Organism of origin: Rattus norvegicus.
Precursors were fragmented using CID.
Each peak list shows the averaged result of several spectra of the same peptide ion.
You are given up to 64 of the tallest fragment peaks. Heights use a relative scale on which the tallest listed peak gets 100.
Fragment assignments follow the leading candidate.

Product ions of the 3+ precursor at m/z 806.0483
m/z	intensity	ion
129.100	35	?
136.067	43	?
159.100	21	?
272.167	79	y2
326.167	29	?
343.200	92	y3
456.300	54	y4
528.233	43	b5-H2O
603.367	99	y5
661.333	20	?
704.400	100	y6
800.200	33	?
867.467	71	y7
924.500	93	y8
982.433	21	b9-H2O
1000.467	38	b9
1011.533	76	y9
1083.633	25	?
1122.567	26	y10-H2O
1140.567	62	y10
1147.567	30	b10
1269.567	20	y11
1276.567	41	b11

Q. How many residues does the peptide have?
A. 21 amino acid residues.

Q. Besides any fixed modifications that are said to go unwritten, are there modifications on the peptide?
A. The answer is no.

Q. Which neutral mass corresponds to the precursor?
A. The calculation (m/z − 1.00728) × 3 returns 2415.123 Da.

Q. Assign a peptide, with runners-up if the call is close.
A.
* DSETLKPDNFEESGYTFIAPR (secure, 99%)

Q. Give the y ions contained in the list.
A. y2, y3, y4, y5, y6, y7, y8, y9, y10 and y11.